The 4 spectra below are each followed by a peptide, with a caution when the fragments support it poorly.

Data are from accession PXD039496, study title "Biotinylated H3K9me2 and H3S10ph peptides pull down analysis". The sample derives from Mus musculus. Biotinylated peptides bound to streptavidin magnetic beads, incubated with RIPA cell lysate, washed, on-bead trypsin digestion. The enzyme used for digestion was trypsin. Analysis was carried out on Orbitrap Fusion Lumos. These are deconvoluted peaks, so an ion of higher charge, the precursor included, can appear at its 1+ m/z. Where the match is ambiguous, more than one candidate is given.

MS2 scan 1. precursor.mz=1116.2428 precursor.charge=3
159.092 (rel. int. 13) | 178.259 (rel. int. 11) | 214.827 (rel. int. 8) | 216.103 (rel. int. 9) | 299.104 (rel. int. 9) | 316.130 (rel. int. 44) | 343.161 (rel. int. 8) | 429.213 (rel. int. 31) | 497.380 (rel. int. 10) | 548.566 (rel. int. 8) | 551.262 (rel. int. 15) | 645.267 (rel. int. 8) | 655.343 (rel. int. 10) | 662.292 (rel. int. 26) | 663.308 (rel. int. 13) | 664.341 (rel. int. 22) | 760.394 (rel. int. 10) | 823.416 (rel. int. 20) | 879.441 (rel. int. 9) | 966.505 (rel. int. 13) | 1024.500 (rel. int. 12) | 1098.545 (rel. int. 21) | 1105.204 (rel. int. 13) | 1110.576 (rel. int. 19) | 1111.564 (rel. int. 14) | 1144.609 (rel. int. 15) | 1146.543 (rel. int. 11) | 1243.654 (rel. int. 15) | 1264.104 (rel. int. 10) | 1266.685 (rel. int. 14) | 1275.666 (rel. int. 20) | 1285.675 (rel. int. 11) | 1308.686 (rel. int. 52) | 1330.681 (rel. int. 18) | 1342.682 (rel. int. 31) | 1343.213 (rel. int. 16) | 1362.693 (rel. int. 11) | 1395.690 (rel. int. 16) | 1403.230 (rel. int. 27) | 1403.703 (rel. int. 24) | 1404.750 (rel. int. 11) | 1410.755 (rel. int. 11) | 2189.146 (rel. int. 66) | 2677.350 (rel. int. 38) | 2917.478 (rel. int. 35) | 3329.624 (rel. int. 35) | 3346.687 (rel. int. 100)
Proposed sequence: WELLQQM[Oxidation]NVGTRPINLEPIFQGYIDS[Formyl]LK
Match probability: 35%
Assigned peaks:
159.092 (rel. int. 13) "imm(W)" | 178.259 (rel. int. 11) "?" | 214.827 (rel. int. 8) "?" | 216.103 (rel. int. 9) "?" | 299.104 (rel. int. 9) "?" | 316.130 (rel. int. 44) "b2" | 343.161 (rel. int. 8) "?" | 429.213 (rel. int. 31) "b3" | 497.380 (rel. int. 10) "?" | 548.566 (rel. int. 8) "?" | 551.262 (rel. int. 15) "?" | 645.267 (rel. int. 8) "?" | 655.343 (rel. int. 10) "?" | 662.292 (rel. int. 26) "?" | 663.308 (rel. int. 13) "?" | 664.341 (rel. int. 22) "?" | 760.394 (rel. int. 10) "?" | 823.416 (rel. int. 20) "y7" | 879.441 (rel. int. 9) "?" | 966.505 (rel. int. 13) "?" | 1024.500 (rel. int. 12) "?" | 1098.545 (rel. int. 21) "y9" | 1105.204 (rel. int. 13) "?" | 1110.576 (rel. int. 19) "parent-NH3³⁺" | 1111.564 (rel. int. 14) "?" | 1144.609 (rel. int. 15) "y20²⁺" | 1146.543 (rel. int. 11) "?" | 1243.654 (rel. int. 15) "?" | 1264.104 (rel. int. 10) "?" | 1266.685 (rel. int. 14) "?" | 1275.666 (rel. int. 20) "?" | 1285.675 (rel. int. 11) "?" | 1308.686 (rel. int. 52) "y11" | 1330.681 (rel. int. 18) "y23-NH3²⁺" | 1342.682 (rel. int. 31) "?" | 1343.213 (rel. int. 16) "?" | 1362.693 (rel. int. 11) "?" | 1395.690 (rel. int. 16) "?" | 1403.230 (rel. int. 27) "y24²⁺" | 1403.703 (rel. int. 24) "?" | 1404.750 (rel. int. 11) "?" | 1410.755 (rel. int. 11) "?" | 2189.146 (rel. int. 66) "y19" | 2677.350 (rel. int. 38) "y23" | 2917.478 (rel. int. 35) "?" | 3329.624 (rel. int. 35) "?" | 3346.687 (rel. int. 100) "?"

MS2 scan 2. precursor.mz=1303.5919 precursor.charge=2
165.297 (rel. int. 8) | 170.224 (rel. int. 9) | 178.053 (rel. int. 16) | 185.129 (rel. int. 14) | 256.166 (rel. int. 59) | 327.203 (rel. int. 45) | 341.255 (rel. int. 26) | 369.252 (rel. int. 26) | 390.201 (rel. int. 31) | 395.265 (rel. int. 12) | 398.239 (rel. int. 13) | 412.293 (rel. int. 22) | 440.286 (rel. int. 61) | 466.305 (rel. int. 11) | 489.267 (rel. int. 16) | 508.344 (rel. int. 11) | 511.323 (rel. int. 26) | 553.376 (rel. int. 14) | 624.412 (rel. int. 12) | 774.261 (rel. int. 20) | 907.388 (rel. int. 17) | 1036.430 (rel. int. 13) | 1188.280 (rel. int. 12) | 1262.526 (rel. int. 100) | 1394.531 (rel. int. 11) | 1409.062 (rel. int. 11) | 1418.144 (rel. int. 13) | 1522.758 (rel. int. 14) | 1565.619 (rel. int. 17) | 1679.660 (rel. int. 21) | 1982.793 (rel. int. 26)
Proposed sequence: LAALALASSENS[Formyl]STPEEC[Carbamidomethyl]EEVNEK
Match probability: 30%
Alternatives: LAALALASSENSS[Formyl]TPEEC[Carbamidomethyl]EEVNEK (30%); LAALALASSENSST[Formyl]PEEC[Carbamidomethyl]EEVNEK (25%)
The peaks do not settle the modification site.
Protein match: Nucleolar protein 56 (Nop56, Q9D6Z1)
Position in protein: 454-477
Assigned peaks (top candidate):
165.297 (rel. int. 8) "?" | 170.224 (rel. int. 9) "?" | 178.053 (rel. int. 16) "?" | 185.129 (rel. int. 14) "b2" | 256.166 (rel. int. 59) "b3" | 327.203 (rel. int. 45) "int. AALA" | 341.255 (rel. int. 26) "a4" | 369.252 (rel. int. 26) "b4" | 390.201 (rel. int. 31) "y3" | 395.265 (rel. int. 12) "?" | 398.239 (rel. int. 13) "?" | 412.293 (rel. int. 22) "a5" | 440.286 (rel. int. 61) "b5" | 466.305 (rel. int. 11) "?" | 489.267 (rel. int. 16) "y4" | 508.344 (rel. int. 11) "?" | 511.323 (rel. int. 26) "?" | 553.376 (rel. int. 14) "b6" | 624.412 (rel. int. 12) "b7" | 774.261 (rel. int. 20) "int. PEEC[Carbamidomethyl]EE" | 907.388 (rel. int. 17) "y7" | 1036.430 (rel. int. 13) "y8" | 1188.280 (rel. int. 12) "?" | 1262.526 (rel. int. 100) "y10" | 1394.531 (rel. int. 11) "?" | 1409.062 (rel. int. 11) "?" | 1418.144 (rel. int. 13) "?" | 1522.758 (rel. int. 14) "?" | 1565.619 (rel. int. 17) "y13" | 1679.660 (rel. int. 21) "y14" | 1982.793 (rel. int. 26) "y17"

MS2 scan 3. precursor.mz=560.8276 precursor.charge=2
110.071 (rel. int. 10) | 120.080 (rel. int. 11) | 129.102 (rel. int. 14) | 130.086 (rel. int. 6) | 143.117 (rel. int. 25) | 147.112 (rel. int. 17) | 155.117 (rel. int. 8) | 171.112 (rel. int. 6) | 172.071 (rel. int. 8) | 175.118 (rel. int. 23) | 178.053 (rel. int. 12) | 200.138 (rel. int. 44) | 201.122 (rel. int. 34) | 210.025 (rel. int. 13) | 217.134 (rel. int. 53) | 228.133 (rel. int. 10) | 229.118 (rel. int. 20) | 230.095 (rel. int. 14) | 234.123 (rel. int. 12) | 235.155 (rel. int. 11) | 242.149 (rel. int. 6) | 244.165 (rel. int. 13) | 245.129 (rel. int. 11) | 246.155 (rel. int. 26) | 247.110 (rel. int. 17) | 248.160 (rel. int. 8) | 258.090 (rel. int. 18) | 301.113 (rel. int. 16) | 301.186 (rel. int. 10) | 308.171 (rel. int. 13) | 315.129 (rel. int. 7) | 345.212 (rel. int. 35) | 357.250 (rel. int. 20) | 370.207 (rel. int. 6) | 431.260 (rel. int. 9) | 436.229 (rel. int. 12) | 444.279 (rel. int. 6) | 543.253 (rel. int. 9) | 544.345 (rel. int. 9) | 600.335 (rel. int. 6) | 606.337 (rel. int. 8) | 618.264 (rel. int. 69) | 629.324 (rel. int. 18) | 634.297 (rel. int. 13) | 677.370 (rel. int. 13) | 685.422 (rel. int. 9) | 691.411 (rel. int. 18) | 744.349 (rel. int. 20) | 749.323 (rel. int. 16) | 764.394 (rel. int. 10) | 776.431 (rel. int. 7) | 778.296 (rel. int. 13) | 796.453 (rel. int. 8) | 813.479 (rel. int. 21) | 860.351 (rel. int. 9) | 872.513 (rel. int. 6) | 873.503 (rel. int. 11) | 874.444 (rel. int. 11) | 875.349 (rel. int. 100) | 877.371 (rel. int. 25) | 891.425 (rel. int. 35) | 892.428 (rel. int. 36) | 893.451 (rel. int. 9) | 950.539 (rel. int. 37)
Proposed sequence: [Carbamidomethyl]-LHQLQVPTK
Match probability: 85%
Chemical formula: C50H85N15O14
Calculated monoisotopic mass: 1119.6400 Da
Share of listed intensity explained: 22%
Bond coverage: 7 of 8
Protein match: Probable rRNA-processing protein EBP2 (Ebna1bp2, Q9D903)
Position in protein: 123-131
Assigned peaks:
110.071 (rel. int. 10) "imm(H)" | 120.080 (rel. int. 11) "?" | 129.102 (rel. int. 14) "y1-H2O" | 130.086 (rel. int. 6) "y1-NH3" | 143.117 (rel. int. 25) "a1" | 147.112 (rel. int. 17) "y1" | 155.117 (rel. int. 8) "?" | 171.112 (rel. int. 6) "b1" | 172.071 (rel. int. 8) "?" | 175.118 (rel. int. 23) "?" | 178.053 (rel. int. 12) "?" | 200.138 (rel. int. 44) "?" | 201.122 (rel. int. 34) "?" | 210.025 (rel. int. 13) "?" | 217.134 (rel. int. 53) "?" | 228.133 (rel. int. 10) "?" | 229.118 (rel. int. 20) "?" | 230.095 (rel. int. 14) "?" | 234.123 (rel. int. 12) "?" | 235.155 (rel. int. 11) "?" | 242.149 (rel. int. 6) "?" | 244.165 (rel. int. 13) "?" | 245.129 (rel. int. 11) "?" | 246.155 (rel. int. 26) "?" | 247.110 (rel. int. 17) "?" | 248.160 (rel. int. 8) "y2" | 258.090 (rel. int. 18) "?" | 301.113 (rel. int. 16) "?" | 301.186 (rel. int. 10) "?" | 308.171 (rel. int. 13) "b2" | 315.129 (rel. int. 7) "?" | 345.212 (rel. int. 35) "y3" | 357.250 (rel. int. 20) "?" | 370.207 (rel. int. 6) "int. QLQ" | 431.260 (rel. int. 9) "?" | 436.229 (rel. int. 12) "b3" | 444.279 (rel. int. 6) "y4" | 543.253 (rel. int. 9) "?" | 544.345 (rel. int. 9) "?" | 600.335 (rel. int. 6) "?" | 606.337 (rel. int. 8) "?" | 618.264 (rel. int. 69) "?" | 629.324 (rel. int. 18) "?" | 634.297 (rel. int. 13) "?" | 677.370 (rel. int. 13) "b5" | 685.422 (rel. int. 9) "y6" | 691.411 (rel. int. 18) "?" | 744.349 (rel. int. 20) "?" | 749.323 (rel. int. 16) "?" | 764.394 (rel. int. 10) "?" | 776.431 (rel. int. 7) "b6" | 778.296 (rel. int. 13) "?" | 796.453 (rel. int. 8) "y7-NH3" | 813.479 (rel. int. 21) "y7" | 860.351 (rel. int. 9) "?" | 872.513 (rel. int. 6) "?" | 873.503 (rel. int. 11) "?" | 874.444 (rel. int. 11) "?" | 875.349 (rel. int. 100) "?" | 877.371 (rel. int. 25) "?" | 891.425 (rel. int. 35) "?" | 892.428 (rel. int. 36) "?" | 893.451 (rel. int. 9) "?" | 950.539 (rel. int. 37) "y8"

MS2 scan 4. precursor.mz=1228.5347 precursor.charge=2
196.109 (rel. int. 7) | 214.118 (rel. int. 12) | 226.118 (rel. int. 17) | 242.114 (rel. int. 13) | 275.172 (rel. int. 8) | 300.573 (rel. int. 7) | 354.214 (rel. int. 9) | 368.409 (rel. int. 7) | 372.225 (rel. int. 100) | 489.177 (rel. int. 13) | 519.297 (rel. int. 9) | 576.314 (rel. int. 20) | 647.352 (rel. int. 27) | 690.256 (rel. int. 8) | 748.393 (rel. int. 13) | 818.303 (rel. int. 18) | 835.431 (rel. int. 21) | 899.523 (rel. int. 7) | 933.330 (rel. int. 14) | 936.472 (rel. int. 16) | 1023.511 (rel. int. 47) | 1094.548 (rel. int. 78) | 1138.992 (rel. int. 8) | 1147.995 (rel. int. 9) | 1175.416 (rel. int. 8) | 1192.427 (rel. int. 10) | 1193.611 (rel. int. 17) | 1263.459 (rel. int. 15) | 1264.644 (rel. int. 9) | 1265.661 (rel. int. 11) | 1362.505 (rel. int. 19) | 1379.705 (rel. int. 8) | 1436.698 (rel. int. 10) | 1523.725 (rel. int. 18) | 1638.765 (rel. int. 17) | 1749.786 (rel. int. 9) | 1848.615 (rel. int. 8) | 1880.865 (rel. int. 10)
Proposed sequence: [Carbamidomethyl]-SPSC[Carbamidomethyl]SNQDSGDAVASTSTAGFPQK
Match probability: 75%
Assigned peaks:
196.109 (rel. int. 7) "?" | 214.118 (rel. int. 12) "a2" | 226.118 (rel. int. 17) "int. PQ" | 242.114 (rel. int. 13) "b2" | 275.172 (rel. int. 8) "y2" | 300.573 (rel. int. 7) "?" | 354.214 (rel. int. 9) "y3-H2O" | 368.409 (rel. int. 7) "?" | 372.225 (rel. int. 100) "y3" | 489.177 (rel. int. 13) "b4" | 519.297 (rel. int. 9) "y4" | 576.314 (rel. int. 20) "y5" | 647.352 (rel. int. 27) "y6" | 690.256 (rel. int. 8) "b6" | 748.393 (rel. int. 13) "y7" | 818.303 (rel. int. 18) "b7" | 835.431 (rel. int. 21) "y8" | 899.523 (rel. int. 7) "?" | 933.330 (rel. int. 14) "b8" | 936.472 (rel. int. 16) "y9" | 1023.511 (rel. int. 47) "y10" | 1094.548 (rel. int. 78) "y11" | 1138.992 (rel. int. 8) "?" | 1147.995 (rel. int. 9) "y23-NH3²⁺" | 1175.416 (rel. int. 8) "?" | 1192.427 (rel. int. 10) "b11" | 1193.611 (rel. int. 17) "y12" | 1263.459 (rel. int. 15) "b12" | 1264.644 (rel. int. 9) "y13" | 1265.661 (rel. int. 11) "?" | 1362.505 (rel. int. 19) "b13" | 1379.705 (rel. int. 8) "y14" | 1436.698 (rel. int. 10) "y15" | 1523.725 (rel. int. 18) "y16" | 1638.765 (rel. int. 17) "y17" | 1749.786 (rel. int. 9) "y18-NH3" | 1848.615 (rel. int. 8) "?" | 1880.865 (rel. int. 10) "y19"